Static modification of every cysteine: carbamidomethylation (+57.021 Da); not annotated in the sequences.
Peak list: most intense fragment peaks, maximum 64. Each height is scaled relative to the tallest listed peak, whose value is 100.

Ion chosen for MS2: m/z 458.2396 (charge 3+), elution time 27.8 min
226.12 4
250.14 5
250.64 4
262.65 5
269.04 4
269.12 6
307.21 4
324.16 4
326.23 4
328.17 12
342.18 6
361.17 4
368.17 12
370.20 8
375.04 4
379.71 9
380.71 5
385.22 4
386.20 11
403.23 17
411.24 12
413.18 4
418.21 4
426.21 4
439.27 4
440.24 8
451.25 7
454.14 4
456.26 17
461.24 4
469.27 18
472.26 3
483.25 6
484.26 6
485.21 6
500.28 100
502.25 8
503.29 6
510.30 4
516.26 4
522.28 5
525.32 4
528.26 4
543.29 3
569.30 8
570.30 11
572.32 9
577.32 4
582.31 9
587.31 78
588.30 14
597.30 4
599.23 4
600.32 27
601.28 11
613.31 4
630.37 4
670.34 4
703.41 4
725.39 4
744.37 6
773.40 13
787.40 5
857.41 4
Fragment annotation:
y3 +VER	403.23
y4 +P	500.28
y4(2+)	250.64
y5 +S	587.31
y6 +W	773.40
y8(2+) +VM	502.25
b4	370.20
b5 +V	469.27
b6 +M	600.32
y3-18	385.22
y5-18	569.30
y5-17	570.30
b6-18	582.31
a6	572.32
internal PVM	328.17
internal KPVM	456.26
internal PVMWS	601.28
Top candidate: GSKPVMWSPVER, probability 99%
Chemical formula: C61H97N17O17S | Monoisotopic mass: 1371.6969 Da | Mass error: +0.0 ppm | Matched intensity: 58% | Precursor neutral mass: 1371.697 Da | Residues the ladder does not order: G1-P4, V10-R12

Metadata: Species sampled: Caulobacter vibrioides NA1000. The protein sample was treated with trypsin for digestion. Which instrument? timsTOF Pro.